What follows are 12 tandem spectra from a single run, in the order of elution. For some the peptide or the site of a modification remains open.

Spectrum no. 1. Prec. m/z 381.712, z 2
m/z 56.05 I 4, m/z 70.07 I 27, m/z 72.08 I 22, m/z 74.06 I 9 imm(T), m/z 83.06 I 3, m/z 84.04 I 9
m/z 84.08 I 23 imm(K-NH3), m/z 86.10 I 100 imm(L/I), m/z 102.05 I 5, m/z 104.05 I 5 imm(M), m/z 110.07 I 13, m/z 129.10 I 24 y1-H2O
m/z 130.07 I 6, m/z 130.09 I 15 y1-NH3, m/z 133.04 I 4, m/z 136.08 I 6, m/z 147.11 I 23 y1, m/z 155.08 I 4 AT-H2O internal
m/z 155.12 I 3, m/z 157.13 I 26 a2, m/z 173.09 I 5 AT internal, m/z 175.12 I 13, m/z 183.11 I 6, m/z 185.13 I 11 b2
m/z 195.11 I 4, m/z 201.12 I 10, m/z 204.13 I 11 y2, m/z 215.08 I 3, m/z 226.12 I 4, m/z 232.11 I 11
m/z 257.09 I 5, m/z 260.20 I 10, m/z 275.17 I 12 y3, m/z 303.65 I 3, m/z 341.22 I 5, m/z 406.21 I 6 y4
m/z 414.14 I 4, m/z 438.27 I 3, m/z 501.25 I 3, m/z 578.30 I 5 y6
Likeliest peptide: LATAMAGK
Certainty: 0.99
Elemental formula: C32H59N9O10S
Protein's organism: Homo sapiens

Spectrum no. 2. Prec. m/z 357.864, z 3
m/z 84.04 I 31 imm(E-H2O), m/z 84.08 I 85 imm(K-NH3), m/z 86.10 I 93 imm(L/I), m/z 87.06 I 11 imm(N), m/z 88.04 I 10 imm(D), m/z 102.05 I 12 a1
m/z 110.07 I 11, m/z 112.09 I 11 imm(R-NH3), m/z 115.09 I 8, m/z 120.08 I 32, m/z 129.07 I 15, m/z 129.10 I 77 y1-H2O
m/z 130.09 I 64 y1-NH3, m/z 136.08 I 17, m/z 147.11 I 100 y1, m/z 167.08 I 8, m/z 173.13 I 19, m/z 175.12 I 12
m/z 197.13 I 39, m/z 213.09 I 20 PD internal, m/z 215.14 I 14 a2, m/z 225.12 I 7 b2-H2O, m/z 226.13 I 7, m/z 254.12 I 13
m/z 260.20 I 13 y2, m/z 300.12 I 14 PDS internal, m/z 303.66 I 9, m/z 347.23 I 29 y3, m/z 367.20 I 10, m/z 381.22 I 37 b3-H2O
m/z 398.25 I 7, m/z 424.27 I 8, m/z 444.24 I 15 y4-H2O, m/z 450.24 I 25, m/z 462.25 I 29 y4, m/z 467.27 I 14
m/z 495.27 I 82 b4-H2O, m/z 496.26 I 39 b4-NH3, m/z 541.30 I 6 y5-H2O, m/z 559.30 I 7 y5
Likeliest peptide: EIRNPDSLK
Certainty: 0.99
Elemental formula: C45H78N14O16
Protein's organism: Homo sapiens

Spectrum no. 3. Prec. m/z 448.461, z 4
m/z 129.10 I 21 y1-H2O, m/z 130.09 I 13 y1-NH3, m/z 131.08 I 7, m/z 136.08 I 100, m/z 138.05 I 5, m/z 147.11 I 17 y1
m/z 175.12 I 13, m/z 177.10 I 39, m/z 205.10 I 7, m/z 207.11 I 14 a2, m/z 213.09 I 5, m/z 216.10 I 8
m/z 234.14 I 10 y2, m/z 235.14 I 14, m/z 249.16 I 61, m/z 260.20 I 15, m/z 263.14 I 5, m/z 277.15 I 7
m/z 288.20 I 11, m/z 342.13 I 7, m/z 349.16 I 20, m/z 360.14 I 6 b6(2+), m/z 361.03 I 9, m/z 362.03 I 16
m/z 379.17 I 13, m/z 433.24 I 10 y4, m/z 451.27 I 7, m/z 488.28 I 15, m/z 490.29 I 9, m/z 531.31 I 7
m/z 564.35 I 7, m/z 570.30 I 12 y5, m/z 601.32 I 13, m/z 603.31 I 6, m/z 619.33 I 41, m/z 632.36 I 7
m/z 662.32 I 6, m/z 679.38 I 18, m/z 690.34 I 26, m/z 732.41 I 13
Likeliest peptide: FSAM[Oxidation]HEFQNLHAQSK
Certainty: 0.90
Elemental formula: C78H115N23O24S
Protein's organism: Homo sapiens

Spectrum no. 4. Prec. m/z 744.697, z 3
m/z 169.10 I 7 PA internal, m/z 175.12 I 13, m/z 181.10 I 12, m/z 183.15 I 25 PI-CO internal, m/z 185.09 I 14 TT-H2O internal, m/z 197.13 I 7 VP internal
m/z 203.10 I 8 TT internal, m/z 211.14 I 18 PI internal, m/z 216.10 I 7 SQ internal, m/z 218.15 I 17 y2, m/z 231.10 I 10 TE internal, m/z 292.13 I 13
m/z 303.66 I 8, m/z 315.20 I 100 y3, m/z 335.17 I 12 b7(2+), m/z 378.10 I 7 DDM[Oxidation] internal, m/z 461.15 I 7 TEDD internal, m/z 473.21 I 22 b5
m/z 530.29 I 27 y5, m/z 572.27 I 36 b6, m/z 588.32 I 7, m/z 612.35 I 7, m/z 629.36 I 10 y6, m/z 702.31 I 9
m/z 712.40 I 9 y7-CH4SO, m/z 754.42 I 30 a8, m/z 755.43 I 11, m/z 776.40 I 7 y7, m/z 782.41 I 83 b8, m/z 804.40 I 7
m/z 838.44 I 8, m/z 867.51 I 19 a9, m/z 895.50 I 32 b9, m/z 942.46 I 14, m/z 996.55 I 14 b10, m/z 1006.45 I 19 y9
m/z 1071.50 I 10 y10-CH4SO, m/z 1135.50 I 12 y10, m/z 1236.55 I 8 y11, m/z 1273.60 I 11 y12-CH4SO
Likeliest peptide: GSRGDVPILTTEDDM[Oxidation]VSQPAK
Certainty: 0.99
Elemental formula: C92H154N26O36S
Protein's organism: Homo sapiens

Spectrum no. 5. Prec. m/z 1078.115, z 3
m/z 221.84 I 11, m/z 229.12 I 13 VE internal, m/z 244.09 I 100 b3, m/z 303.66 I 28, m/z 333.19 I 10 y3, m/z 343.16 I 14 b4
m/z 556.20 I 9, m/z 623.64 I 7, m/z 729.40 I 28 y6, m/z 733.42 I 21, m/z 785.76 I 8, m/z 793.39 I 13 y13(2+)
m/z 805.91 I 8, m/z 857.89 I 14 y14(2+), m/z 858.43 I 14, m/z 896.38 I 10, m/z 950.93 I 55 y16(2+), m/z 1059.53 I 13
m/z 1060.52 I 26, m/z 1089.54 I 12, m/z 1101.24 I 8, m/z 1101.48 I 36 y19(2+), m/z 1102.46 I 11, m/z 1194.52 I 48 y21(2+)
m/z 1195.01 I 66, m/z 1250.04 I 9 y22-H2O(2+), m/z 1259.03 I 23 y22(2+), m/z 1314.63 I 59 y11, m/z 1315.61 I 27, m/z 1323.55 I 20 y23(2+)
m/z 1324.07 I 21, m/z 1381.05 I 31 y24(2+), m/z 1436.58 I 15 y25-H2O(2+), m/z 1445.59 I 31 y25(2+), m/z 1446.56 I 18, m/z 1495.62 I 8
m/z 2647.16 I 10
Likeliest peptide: DGAVEDEEGEGEDGEERDPETEEPLWASR
Certainty: 0.90
Elemental formula: C131H194N36O60
Protein's organism: Homo sapiens

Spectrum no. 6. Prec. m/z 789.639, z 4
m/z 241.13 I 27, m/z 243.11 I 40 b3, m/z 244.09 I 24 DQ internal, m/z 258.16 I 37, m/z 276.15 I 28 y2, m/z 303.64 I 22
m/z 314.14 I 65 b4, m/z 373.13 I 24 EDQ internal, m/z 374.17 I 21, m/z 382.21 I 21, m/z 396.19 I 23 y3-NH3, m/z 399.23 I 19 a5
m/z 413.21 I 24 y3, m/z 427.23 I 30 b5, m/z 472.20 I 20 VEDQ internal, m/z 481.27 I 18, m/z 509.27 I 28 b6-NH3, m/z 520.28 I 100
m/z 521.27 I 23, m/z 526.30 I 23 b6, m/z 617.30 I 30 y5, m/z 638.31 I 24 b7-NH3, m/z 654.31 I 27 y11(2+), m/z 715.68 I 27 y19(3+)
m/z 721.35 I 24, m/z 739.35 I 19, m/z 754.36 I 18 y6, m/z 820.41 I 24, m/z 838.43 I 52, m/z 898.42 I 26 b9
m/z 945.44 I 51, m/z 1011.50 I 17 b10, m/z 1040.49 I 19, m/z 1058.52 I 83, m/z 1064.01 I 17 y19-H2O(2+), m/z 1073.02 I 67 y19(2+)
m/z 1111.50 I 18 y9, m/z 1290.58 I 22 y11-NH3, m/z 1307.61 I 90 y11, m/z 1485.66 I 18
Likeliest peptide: GGQAIVEDQIPPSNLETVPVENNHGFHEK
Certainty: 0.90
Elemental formula: C137H211N39O47
Protein's organism: Homo sapiens

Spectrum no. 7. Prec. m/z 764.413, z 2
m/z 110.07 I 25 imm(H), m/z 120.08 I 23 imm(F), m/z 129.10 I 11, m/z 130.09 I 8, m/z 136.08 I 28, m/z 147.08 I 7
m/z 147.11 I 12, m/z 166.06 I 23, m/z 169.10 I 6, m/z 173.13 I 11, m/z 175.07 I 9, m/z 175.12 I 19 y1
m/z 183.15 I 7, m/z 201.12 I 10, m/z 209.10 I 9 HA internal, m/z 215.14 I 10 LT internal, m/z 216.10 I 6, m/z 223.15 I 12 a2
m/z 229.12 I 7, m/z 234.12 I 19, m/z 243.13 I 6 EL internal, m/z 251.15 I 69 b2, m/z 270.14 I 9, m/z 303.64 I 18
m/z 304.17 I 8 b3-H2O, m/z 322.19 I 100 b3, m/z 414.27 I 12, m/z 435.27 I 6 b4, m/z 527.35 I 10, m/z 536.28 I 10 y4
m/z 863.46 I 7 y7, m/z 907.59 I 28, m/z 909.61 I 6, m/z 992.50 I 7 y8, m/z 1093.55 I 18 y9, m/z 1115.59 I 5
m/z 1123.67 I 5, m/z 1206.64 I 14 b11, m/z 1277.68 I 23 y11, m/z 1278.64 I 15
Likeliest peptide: LHALTELVDVDFR
Certainty: 0.99
Elemental formula: C69H110N18O21
Protein's organism: Homo sapiens

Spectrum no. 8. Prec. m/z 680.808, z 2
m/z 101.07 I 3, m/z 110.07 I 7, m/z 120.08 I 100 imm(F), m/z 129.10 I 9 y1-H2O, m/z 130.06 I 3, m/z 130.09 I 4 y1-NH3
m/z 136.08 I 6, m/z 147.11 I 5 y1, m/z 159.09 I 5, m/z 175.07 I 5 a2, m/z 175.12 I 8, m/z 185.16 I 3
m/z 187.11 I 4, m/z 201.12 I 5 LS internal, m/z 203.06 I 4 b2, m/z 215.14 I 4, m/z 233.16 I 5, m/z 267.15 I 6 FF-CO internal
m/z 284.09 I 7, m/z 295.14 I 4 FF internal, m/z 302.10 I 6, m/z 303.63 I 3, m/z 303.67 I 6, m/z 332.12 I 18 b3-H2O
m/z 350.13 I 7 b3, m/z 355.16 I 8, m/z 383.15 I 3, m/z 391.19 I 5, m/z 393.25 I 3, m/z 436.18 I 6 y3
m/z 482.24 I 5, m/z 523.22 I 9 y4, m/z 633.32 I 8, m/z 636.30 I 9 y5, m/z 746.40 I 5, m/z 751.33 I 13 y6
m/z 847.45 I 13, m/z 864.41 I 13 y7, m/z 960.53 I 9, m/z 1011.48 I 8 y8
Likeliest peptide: DSFFLDLSC[Carbamidomethyl]EK
Certainty: 0.99
Elemental formula: C60H89N13O21S
Protein's organism: Homo sapiens

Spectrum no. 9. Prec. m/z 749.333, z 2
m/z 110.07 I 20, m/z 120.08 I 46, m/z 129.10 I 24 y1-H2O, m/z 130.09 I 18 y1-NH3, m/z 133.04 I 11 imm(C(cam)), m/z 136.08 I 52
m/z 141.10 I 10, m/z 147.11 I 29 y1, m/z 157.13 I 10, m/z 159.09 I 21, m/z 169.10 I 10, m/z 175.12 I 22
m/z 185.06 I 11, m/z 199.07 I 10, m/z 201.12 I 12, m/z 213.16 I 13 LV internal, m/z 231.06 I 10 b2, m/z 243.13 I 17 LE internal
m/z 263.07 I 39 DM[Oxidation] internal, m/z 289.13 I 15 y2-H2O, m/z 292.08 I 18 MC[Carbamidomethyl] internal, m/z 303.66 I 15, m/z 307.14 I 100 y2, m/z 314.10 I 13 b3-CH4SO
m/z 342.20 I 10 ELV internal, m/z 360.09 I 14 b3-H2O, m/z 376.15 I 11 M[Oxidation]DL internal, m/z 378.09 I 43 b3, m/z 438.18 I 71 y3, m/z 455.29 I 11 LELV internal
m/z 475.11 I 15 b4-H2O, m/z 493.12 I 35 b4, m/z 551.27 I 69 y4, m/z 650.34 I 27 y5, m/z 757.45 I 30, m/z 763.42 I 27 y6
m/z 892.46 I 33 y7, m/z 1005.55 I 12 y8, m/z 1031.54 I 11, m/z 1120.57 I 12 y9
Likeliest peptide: DDM[Oxidation]DLELVLMC[Carbamidomethyl]K
Certainty: 0.99
Elemental formula: C61H104N14O23S3
Protein's organism: Homo sapiens

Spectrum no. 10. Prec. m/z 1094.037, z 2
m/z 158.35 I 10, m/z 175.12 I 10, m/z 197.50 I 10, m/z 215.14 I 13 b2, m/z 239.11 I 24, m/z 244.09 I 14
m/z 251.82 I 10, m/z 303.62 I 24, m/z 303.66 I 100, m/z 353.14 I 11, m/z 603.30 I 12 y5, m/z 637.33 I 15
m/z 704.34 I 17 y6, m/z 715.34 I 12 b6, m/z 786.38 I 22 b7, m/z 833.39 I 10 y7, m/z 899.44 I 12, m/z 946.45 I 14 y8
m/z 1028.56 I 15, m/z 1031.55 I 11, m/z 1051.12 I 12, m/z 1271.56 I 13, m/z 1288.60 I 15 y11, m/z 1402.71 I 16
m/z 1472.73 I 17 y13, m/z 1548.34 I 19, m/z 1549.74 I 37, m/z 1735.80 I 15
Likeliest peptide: LTFDTHALVQDLETHGFDK
Certainty: 0.90
Elemental formula: C98H147N25O32
Protein's organism: Homo sapiens

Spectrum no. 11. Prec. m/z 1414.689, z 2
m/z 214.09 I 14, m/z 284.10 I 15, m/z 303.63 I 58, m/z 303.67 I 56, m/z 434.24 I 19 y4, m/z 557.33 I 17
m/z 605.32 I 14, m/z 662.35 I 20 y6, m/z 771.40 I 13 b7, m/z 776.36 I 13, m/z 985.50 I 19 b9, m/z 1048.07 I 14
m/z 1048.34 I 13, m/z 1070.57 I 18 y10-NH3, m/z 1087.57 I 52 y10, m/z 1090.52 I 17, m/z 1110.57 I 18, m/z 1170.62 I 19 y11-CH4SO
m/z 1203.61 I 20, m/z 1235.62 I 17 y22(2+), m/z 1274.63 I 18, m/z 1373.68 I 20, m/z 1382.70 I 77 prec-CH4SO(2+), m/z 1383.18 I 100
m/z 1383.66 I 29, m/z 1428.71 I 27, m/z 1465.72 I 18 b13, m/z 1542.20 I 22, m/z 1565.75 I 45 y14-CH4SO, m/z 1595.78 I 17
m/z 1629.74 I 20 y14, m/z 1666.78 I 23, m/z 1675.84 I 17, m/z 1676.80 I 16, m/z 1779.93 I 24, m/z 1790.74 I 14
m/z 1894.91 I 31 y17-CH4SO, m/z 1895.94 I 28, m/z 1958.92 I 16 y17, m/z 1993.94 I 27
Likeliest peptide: WGDSVLLVDLTHEEM[Oxidation]PQSIVEATSR
Certainty: 0.90
Elemental formula: C122H194N32O43S
Protein's organism: Homo sapiens

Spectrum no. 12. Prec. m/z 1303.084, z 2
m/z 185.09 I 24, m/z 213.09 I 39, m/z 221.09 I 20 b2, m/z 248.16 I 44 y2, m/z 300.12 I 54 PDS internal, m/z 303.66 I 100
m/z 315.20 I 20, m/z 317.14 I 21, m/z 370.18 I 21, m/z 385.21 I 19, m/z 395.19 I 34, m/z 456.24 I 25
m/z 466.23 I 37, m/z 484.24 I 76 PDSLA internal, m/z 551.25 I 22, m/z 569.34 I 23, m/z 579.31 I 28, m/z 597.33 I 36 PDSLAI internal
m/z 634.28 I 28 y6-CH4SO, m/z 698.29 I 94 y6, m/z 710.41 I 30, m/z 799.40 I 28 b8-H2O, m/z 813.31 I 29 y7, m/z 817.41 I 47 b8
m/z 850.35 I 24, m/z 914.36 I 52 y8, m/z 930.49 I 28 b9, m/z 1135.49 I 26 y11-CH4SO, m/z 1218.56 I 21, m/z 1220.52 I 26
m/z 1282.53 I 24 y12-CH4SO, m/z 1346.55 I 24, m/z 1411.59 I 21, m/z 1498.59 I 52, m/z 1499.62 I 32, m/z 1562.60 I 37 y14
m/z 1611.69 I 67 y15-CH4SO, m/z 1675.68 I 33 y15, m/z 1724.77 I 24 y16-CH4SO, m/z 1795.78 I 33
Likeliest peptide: YGLPDSLAILSEM[Oxidation]GEVTDGMM[Oxidation]DTK
Certainty: 0.45
Lower-ranked matches: YGLPDSLAILSEM[Oxidation]GEVTDGM[Oxidation]MDTK 0.45
The doubt is over which residue is modified.
Protein's organism: Homo sapiens

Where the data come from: The study's record names Caenorhabditis elegans and Homo sapiens. Digestion of the proteins employed trypsin. Measured on Q Exactive HF (HCD).